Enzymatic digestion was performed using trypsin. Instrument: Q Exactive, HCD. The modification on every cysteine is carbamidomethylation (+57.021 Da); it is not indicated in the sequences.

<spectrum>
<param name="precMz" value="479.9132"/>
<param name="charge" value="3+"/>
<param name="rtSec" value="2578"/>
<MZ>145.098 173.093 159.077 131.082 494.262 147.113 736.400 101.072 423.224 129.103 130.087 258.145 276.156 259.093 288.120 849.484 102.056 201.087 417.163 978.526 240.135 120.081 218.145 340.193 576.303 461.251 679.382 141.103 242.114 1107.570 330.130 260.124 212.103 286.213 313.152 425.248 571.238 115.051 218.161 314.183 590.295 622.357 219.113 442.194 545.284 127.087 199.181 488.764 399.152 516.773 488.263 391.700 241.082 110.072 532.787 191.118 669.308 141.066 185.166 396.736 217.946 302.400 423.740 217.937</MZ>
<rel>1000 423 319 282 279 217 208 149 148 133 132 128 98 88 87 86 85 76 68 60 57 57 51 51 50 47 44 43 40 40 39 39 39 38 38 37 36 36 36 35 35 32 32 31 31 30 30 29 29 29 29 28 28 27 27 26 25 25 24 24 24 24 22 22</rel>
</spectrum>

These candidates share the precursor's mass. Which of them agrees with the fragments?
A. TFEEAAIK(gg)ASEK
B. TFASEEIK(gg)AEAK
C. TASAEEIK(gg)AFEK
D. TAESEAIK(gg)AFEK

The answer is C. The b and y ion matches total 2 for A, 1 for B, 11 for C and 8 for D.

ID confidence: 99%
Fragment matches: 102.06 -> imm(E); 120.08 -> imm(F); 129.10 -> y1-H2O; 130.09 -> y1-NH3; 131.08 -> internal AS-CO; 141.07 -> internal AS-H2O; 145.10 -> a2; 147.11 -> y1; 159.08 -> internal AS; 173.09 -> b2; 191.12 -> internal AF-CO; 201.09 -> internal AE; 219.11 -> internal AF; 241.08 -> internal EE-H2O; 242.11 -> b3-H2O; 258.15 -> y2-H2O; 259.09 -> internal EE; 260.12 -> b3; 276.16 -> y2; 288.12 -> internal SAE; 313.15 -> b4-H2O; 314.18 -> internal K(gg)A; 330.13 -> internal AEE; 417.16 -> internal SAEE; 423.22 -> y3; 425.25 -> y6^2; 442.19 -> b5-H2O; 461.25 -> internal K(gg)AF; 494.26 -> y4; 545.28 -> y8-H2O^2; 571.24 -> b6-H2O; 590.30 -> internal K(gg)AFE; 736.40 -> y5; 849.48 -> y6; 978.53 -> y7; 1107.57 -> y8